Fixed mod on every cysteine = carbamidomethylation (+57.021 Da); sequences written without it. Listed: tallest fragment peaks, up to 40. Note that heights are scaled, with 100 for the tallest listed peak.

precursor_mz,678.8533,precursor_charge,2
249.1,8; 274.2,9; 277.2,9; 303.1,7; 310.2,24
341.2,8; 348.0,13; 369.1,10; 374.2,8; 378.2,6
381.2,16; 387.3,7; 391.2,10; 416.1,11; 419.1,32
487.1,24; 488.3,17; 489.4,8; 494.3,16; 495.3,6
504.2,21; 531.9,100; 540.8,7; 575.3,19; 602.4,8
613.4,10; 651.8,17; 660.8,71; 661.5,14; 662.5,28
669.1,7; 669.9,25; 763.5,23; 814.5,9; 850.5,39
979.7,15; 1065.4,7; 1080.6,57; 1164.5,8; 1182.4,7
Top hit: IYTESTSSTIVR
ID confidence: 0.99
Theoretical neutral mass: 1355.6933 Da
Intensity explained: 50%
Backbone bonds with an ion: 8 of 11
Precursor neutral mass: 1355.692 Da
Order not shown by the fragments: I1-Y2, S8-T9, V11-R12
Peak assignments:
y10-H2O 2+ 531.9
y10 1080.6
y8 850.5
y6 662.5
prec-H2O 2+ 669.9
y7 763.5
y5 575.3
y9 979.7
y11-H2O 2+ 613.4
y2 274.2
b2 277.2
b11-H2O 1164.5
a2 249.1
y10 2+ 540.8
y3 387.3
b3 378.2

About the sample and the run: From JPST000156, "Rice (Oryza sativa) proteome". Organism: Oryza sativa. Cleavage enzyme: trypsin. Instrument = LTQ Orbitrap. The fragment scans are low resolution (about ±0.5 m/z).